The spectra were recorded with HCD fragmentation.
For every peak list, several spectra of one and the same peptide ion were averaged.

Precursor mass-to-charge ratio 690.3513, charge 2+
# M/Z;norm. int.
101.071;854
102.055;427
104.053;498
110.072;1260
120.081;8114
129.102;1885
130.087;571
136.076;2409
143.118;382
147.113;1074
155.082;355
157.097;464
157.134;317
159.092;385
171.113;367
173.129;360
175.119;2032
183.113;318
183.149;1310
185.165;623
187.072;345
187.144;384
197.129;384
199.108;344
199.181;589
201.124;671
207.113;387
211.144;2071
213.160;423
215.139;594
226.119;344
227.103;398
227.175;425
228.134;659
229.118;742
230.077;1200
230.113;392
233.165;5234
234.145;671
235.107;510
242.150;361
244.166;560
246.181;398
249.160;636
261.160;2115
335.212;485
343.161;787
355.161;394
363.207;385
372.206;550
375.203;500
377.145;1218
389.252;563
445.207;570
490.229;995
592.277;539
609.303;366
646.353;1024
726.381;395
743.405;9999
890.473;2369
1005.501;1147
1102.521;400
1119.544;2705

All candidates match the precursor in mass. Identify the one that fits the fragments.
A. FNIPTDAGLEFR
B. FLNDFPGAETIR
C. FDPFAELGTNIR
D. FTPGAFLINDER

Option B. Ion types: b and y; matched: 3 for A, 11 for B, 1 for C and 1 for D.

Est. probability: 99%
Explained peaks: 102.055 (Imm-E), 120.081 (Imm-F), 155.082 (PG internal), 175.119 (y1), 187.144 (TI-CO internal), 197.129 (TI-H2O internal), 215.139 (TI internal), 226.119 (PGA internal), 228.134 (LN internal), 230.077 (ND internal), 233.165 (a2), 261.160 (b2), 343.161 (LND internal), 355.161 (PGAE internal), 372.206 (y7++), 375.203 (b3), 377.145 (NDF internal), 389.252 (y3), 490.229 (b4), 646.353 (y6), 726.381 (y7-NH3), 743.405 (y7), 890.473 (y8), 1005.501 (y9), 1102.521 (y10-NH3), 1119.544 (y10)